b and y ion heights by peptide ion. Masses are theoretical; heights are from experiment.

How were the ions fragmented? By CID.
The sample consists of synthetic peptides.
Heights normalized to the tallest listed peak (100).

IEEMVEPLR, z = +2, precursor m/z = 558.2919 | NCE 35
175.119 5 [y1],
243.134 42 [b2],
288.203 3 [y2],
307.187 1 [y5++],
372.177 21 [b3],
385.256 99 [y3],
437.229 3 [y7++],
501.750 4 [y8++],
503.217 22 [b4],
514.298 81 [y4],
602.285 34 [b5],
613.367 44 [y5],
731.328 19 [b6],
744.407 34 [y6],
828.381 1 [b7],
873.450 100 [y7],
941.465 5 [b8],
1002.492 5 [y8]

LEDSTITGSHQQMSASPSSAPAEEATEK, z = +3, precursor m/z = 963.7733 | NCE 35
289.145 1 [y5++],
358.161 1 [b3],
377.203 2 [y3],
389.185 1 [y7++],
437.711 2 [y8++],
445.193 1 [b4],
448.240 2 [y4],
473.230 1 [y9++],
521.246 1 [b10++],
546.241 1 [b5],
560.262 1 [y11++],
577.283 3 [y5],
585.275 1 [b11++],
608.788 30 [y12++],
649.305 4 [b12++],
652.304 8 [y13++],
659.325 3 [b6],
687.823 2 [y14++],
706.325 5 [y6],
714.825 7 [b13++],
731.339 4 [y15++],
758.341 7 [b14++],
760.372 1 [b7],
777.362 4 [y7],
793.859 14 [b15++],
796.859 6 [y16++],
817.394 1 [b8],
860.888 2 [y17++],
874.415 85 [y8],
885.902 6 [b17++],
904.426 1 [b9],
924.918 2 [y18++],
929.418 8 [b18++],
945.452 19 [y9],
972.934 1 [b19++],
993.447 4 [y19++],
1032.484 14 [y10],
1041.485 2 [b10],
1056.979 5 [b21++],
1092.497 2 [b22++],
1119.516 13 [y11],
1157.019 2 [b23++],
1169.543 2 [b11],
1216.569 100 [y12],
1223.064 2 [y24++],
1257.058 2 [b25++],
1297.602 6 [b12],
1303.601 31 [y13],
1374.638 7 [y14],
1388.614 1 [y27++],
1428.642 7 [b13],
1461.670 6 [y15],
1515.674 3 [b14],
1586.712 9 [b15],
1592.711 1 [y16],
1673.744 18 [b16],
1720.769 1 [y17],
1770.796 1 [b17],
1848.828 1 [y18],
1944.860 1 [b19]

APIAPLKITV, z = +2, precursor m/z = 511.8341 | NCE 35
169.097 5 [b2],
219.134 9 [y2],
282.181 26 [b3],
287.202 1 [y5++],
332.218 2 [y3],
335.729 17 [y6++],
346.229 1 [b7++],
353.218 58 [b4],
371.247 1 [y7++],
402.771 1 [b8++],
427.789 4 [y8++],
450.271 1 [b5],
453.295 26 [b9++],
460.313 2 [y4],
476.315 33 [y9++],
563.355 5 [b6],
573.397 2 [y5],
670.450 100 [y6],
691.450 5 [b7],
741.487 41 [y7],
804.534 18 [b8],
854.571 19 [y8],
905.582 13 [b9],
951.624 1 [y9]

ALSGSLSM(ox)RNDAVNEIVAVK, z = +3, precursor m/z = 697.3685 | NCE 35
246.181 1 [y2],
265.189 1 [y5++],
272.160 2 [b3],
317.218 4 [y3],
329.182 1 [b4],
386.732 1 [y7++],
416.214 5 [b5],
416.287 5 [y4],
436.266 2 [y8++],
460.237 1 [b9++],
517.258 3 [b10++],
529.298 8 [b6],
529.371 8 [y5],
574.772 9 [b11++],
586.320 1 [y11++],
610.290 16 [b12++],
616.330 2 [b7],
658.413 6 [y6],
659.825 21 [b13++],
664.370 8 [y12++],
716.846 2 [b14++],
737.888 7 [y13++],
763.365 1 [b8],
772.456 30 [y7],
781.367 27 [b15++],
781.404 27 [y14++],
837.909 15 [b16++],
837.946 15 [y15++],
871.525 16 [y8],
881.462 11 [y16++],
887.444 7 [b17++],
909.973 21 [y17++],
919.467 1 [b9],
922.962 5 [b18++],
942.562 9 [y9],
953.489 100 [y18++],
1033.510 1 [b10],
1057.589 2 [y10],
1148.536 1 [b11],
1171.632 1 [y11],
1219.574 1 [b12],
1318.642 1 [b13],
1432.685 1 [b14]

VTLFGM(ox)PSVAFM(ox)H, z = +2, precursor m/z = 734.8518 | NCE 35
303.112 3 [y2],
314.207 2 [b3],
354.163 1 [y6++],
450.181 13 [y3],
461.276 3 [b4],
476.207 1 [y8++],
504.717 2 [y9++],
518.297 3 [b5],
521.218 74 [y4],
578.252 16 [y10++],
620.286 9 [y5],
634.794 45 [y11++],
665.333 27 [b6],
685.318 9 [y12++],
707.318 7 [y6],
762.385 1 [b7],
804.371 100 [y7],
849.417 5 [b8],
948.486 49 [b9],
951.406 13 [y8],
1008.428 42 [y9],
1019.523 11 [b10],
1155.496 17 [y10],
1166.591 3 [b11],
1268.580 3 [y11],
1313.627 5 [b12],
1369.628 1 [y12]

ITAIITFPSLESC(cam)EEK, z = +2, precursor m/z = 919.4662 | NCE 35
276.155 1 [y2],
286.176 2 [b3],
399.260 6 [b4],
405.198 1 [y3],
491.213 1 [y8++],
512.344 4 [b5],
539.740 1 [y9++],
565.229 1 [y4],
613.274 3 [y10++],
613.392 3 [b6],
652.261 5 [y5],
663.798 1 [y11++],
720.340 1 [y12++],
760.460 16 [b7],
776.882 2 [y13++],
781.303 5 [y6],
812.400 2 [y14++],
857.513 1 [b8],
894.387 2 [y7],
944.545 1 [b9],
981.419 3 [y8],
1057.629 1 [b10],
1078.472 100 [y9],
1186.672 1 [b11],
1225.541 27 [y10],
1273.704 1 [b12],
1326.588 34 [y11],
1433.734 1 [b13],
1439.672 13 [y12],
1552.756 1 [y13],
1562.777 1 [b14],
1623.793 1 [y14],
1691.820 1 [b15],
1724.841 1 [y15]

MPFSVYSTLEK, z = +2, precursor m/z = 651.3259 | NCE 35
229.101 3 [b2],
276.155 3 [y2],
289.163 1 [y5++],
376.169 25 [b3],
389.239 3 [y3],
420.229 1 [y7++],
463.201 7 [b4],
490.287 6 [y4],
537.279 13 [y9++],
562.269 10 [b5],
577.319 34 [y5],
585.806 100 [y10++],
725.333 5 [b6],
740.383 70 [y6],
812.365 1 [b7],
839.451 28 [y7],
913.412 1 [b8],
926.483 56 [y8],
1026.496 1 [b9],
1073.551 44 [y9],
1155.539 4 [b10],
1170.604 27 [y10]

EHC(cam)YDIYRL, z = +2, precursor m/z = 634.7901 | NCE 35
267.109 23 [b2],
288.203 17 [y2],
340.192 1 [y5++],
421.724 1 [y6++],
427.139 16 [b3],
451.266 37 [y3],
501.739 5 [y7++],
564.350 46 [y4],
569.243 36 [b8++],
570.269 20 [y8++],
590.203 4 [b4],
679.377 37 [y5],
705.230 12 [b5],
818.314 5 [b6],
842.441 45 [y6],
981.377 4 [b7],
1002.471 100 [y7]

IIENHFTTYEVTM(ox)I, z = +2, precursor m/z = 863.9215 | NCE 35
279.137 11 [y2],
356.218 3 [b3],
380.185 44 [y3],
428.222 2 [b7++],
470.261 2 [b4],
479.253 20 [y4],
560.277 2 [b9++],
607.320 5 [b5],
608.296 25 [y5],
624.798 8 [b10++],
629.295 7 [y10++],
674.333 13 [b11++],
686.316 9 [y11++],
724.856 16 [b12++],
754.388 13 [b6],
771.359 35 [y6],
798.374 88 [b13++],
807.379 47 [y13++],
855.436 57 [b7],
872.407 10 [y7],
956.484 19 [b8],
973.455 7 [y8],
1119.547 46 [b9],
1120.523 33 [y9],
1248.589 57 [b10],
1257.582 2 [y10],
1347.658 100 [b11],
1371.625 3 [y11],
1448.706 30 [b12],
1500.667 2 [y12],
1595.741 1 [b13]

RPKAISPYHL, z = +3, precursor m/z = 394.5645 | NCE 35
132.102 10 [y1],
191.632 1 [b3++],
227.150 8 [b4++],
254.161 38 [b2],
265.142 22 [y4++],
283.692 36 [b5++],
308.658 29 [y5++],
327.208 8 [b6++],
365.200 8 [y6++],
375.735 5 [b7++],
382.256 54 [b3],
400.719 2 [y7++],
432.224 10 [y3],
453.293 31 [b4],
457.266 49 [b8++],
464.766 14 [y8++],
513.293 5 [y9++],
525.796 100 [b9++],
529.277 79 [y4],
566.377 13 [b5],
616.309 89 [y5],
653.409 5 [b6],
729.393 6 [y6],
800.430 4 [y7],
913.525 1 [b8],
928.525 1 [y8],
1025.578 1 [y9]

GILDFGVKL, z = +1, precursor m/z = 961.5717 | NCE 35
284.197 1 [b3],
359.265 6 [y3],
399.224 8 [b4],
416.287 17 [y4],
546.292 8 [b5],
563.355 70 [y5],
603.314 19 [b6],
678.382 26 [y6],
702.382 100 [b7],
791.466 25 [y7],
830.477 12 [b8],
904.550 1 [y8]